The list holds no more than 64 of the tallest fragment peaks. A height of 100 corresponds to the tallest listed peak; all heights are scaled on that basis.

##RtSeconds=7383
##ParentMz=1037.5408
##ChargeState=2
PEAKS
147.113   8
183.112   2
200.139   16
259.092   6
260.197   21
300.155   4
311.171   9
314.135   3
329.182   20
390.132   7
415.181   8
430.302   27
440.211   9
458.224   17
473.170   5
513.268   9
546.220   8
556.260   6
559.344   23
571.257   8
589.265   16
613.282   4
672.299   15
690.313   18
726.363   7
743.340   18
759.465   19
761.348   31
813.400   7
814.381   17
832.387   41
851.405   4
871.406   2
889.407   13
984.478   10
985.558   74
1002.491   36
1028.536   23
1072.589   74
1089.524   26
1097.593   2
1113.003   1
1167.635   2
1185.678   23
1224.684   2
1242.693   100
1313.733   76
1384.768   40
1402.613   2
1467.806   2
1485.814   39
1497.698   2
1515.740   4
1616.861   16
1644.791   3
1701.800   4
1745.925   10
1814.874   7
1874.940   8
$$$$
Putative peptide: AKEEMTAAGLSPESIEGILK
Match confidence: very high, 99%
Alternatives: nothing close
Modifications: none | Backbone bonds with an ion: 16 of 19 | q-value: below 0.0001 | Protein's organism: Caenorhabditis elegans | Measured neutral mass: 2073.067 Da
Ion assignments: y(12) at 1242.693 | y(13) at 1313.733 | y(9) at 985.558 | y(10) at 1072.589 | b(8) at 832.387 | y(14) at 1384.768 | y(15) at 1485.814 | b(10) at 1002.491 | b(7) at 761.348 | y(4) at 430.302 | b(11) at 1089.524 | y(11) at 1185.678 | y(5) at 559.344 | precursor-H2O^2+ at 1028.536 | y(2) at 260.197 | b(3) at 329.182 | y(7) at 759.465 | b(7)-H2O at 743.340 | b(6) at 690.313 | b(8)-H2O at 814.381 | b(4) at 458.224 | y(16) at 1616.861 | b(5) at 589.265 | b(2) at 200.139 | b(6)-H2O at 672.299 | b(9) at 889.407 | b(10)-H2O at 984.478 | b(3)-H2O at 311.171 | b(4)-H2O at 440.211 | b(5)-H2O at 571.257 | y(1) at 147.113 | y(18) at 1874.940 | EEM internal at 390.132 | b(18) at 1814.874 | EE internal at 259.092 | PESIE internal at 556.260 | b(17) at 1701.800 | IEG internal at 300.155 | PESIEG internal at 613.282 | b(15) at 1515.740 | b(17)^2+ at 851.405 | b(16) at 1644.791 | SPE internal at 314.135 | b(9)-H2O at 871.406 | y(12)-H2O at 1224.684 | b(2)-NH3 at 183.112 | y(15)-H2O at 1467.806

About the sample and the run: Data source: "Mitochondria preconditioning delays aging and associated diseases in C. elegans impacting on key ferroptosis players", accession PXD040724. The sample was sourced from Caenorhabditis elegans. Conditions of this sample: material: whole worms; extract: tryptic digest of worm lysate. The digesting enzyme was trypsin. The measurements were made on Q Exactive.